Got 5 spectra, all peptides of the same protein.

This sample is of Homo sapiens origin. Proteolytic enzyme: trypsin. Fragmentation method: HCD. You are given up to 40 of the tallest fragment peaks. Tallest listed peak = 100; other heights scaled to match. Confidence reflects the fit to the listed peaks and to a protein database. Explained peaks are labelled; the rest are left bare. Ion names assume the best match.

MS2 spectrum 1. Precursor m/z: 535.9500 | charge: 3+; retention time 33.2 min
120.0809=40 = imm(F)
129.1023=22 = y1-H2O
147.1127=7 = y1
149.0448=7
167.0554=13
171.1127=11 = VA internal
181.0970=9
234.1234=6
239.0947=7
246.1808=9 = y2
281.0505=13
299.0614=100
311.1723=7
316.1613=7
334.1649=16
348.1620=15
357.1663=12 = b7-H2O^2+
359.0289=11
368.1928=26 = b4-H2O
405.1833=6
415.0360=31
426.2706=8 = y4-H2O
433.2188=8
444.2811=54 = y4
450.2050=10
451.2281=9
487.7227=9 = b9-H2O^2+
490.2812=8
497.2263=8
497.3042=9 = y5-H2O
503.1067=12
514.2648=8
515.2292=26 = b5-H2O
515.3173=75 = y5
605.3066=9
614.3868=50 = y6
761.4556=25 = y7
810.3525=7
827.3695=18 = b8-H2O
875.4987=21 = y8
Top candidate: EGAKM[Oxidation]PTNFVAPTVK
Reliability: 99%

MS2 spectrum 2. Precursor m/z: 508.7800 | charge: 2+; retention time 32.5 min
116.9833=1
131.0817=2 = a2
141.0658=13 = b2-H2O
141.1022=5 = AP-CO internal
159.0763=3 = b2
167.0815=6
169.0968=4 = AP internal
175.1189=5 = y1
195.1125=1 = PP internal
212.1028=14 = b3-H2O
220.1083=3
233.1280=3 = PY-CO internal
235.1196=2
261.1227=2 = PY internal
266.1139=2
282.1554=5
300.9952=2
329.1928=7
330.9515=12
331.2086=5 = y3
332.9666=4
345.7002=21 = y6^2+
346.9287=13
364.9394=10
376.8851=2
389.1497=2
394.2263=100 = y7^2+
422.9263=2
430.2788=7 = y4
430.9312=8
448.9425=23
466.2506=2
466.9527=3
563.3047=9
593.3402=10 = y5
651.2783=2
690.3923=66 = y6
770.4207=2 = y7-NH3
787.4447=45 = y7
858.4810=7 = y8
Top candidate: GTAPPYVGVR
Reliability: 99%

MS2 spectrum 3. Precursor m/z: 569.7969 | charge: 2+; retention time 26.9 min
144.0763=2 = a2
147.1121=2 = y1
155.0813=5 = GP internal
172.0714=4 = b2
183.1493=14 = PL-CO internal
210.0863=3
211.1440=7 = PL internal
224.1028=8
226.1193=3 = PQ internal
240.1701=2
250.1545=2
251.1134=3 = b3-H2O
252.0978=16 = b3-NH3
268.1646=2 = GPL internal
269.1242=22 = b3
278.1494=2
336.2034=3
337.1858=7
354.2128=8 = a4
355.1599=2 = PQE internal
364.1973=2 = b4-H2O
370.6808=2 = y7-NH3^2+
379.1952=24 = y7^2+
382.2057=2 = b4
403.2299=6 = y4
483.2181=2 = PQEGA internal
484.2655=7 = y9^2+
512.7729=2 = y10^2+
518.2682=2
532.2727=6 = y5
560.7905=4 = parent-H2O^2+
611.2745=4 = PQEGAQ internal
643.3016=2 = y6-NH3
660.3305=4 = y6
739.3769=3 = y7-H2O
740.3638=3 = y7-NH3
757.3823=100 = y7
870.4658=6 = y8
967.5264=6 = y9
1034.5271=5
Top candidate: NGPLPQEGAQK
Reliability: 99%

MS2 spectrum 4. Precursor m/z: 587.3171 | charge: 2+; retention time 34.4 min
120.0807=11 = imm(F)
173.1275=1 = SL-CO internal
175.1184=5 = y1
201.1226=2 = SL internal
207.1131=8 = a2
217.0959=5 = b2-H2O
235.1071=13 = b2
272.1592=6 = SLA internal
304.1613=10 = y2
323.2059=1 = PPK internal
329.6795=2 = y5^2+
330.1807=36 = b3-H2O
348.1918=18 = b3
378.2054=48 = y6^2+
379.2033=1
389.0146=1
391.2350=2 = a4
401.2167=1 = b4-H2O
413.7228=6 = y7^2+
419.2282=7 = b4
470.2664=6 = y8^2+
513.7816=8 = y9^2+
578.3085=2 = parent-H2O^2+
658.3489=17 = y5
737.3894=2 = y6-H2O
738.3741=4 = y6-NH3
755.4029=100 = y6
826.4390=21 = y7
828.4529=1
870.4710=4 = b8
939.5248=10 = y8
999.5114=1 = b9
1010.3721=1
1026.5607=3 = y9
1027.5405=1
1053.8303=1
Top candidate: FSLAPPKEER
Reliability: 99%

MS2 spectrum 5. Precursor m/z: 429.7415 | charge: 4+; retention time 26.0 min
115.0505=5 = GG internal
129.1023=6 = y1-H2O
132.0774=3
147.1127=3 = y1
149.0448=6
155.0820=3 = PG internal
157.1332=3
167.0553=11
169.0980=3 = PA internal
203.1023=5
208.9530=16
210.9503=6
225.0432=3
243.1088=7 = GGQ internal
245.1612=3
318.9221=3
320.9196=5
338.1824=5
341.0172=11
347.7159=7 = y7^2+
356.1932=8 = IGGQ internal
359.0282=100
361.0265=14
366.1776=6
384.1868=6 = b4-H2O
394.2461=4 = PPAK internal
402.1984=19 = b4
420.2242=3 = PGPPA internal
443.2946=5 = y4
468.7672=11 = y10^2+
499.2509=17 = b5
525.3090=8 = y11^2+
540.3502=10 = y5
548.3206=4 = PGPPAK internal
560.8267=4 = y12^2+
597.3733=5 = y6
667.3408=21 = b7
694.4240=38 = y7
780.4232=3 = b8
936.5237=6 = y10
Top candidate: KASDPPAIGGQPGPPAKK
Reliability: 99%

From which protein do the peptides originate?
Protein Daple (CCDC88C, Q9P219).